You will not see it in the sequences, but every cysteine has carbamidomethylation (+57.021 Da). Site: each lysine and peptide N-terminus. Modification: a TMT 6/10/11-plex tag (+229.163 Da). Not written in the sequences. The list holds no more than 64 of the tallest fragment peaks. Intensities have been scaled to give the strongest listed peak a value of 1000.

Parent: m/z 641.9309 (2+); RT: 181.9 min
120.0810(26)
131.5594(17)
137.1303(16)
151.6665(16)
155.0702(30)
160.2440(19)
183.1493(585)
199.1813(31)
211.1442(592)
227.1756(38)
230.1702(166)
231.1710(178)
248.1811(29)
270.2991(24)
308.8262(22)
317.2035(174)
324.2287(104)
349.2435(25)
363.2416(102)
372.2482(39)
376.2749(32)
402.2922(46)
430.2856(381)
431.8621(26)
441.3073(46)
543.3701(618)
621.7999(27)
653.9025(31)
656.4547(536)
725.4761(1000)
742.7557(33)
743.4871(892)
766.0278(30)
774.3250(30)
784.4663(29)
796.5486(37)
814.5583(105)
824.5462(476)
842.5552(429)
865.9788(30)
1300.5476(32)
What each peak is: 231.17 (y2 +LV), 441.31 (y4 +PL), 317.20 (b1 +S), 430.29 (b2 +I), 543.37 (b3 +L), 656.45 (b4 +L), 743.49 (b5 +S), 842.56 (b6 +V), 725.48 (b5-18), 824.55 (b6-18), 402.29 (a2), 814.56 (a6), 183.15 (internal PL-28), 199.18 (internal IL-28), 211.14 (internal PL), 227.18 (internal IL), 324.23 (internal PLL), 230.17 (tag ion)
Putative peptide: SILLSVPLLV
Certainty: confident
Mods: only the fixed ones | Formula: C59[13C]4H112N11[15N]O15 | Precursor error: -0.2 ppm | Matched intensity: 90% | Bond coverage: 7 of 9 | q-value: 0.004 | Source protein: Coatomer subunit alpha (COPA, P53621) | Protein's organism: Homo sapiens | Specificity: one end was not made by the enzyme

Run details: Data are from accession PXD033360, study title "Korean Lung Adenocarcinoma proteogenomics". The sample was obtained from Homo sapiens. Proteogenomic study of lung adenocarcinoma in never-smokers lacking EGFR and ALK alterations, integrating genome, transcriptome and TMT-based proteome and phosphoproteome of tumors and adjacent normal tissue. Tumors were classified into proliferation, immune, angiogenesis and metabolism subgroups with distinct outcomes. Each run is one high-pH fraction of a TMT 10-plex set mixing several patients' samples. The protease here was trypsin. Precursors were fragmented using HCD; instrument: Q Exactive.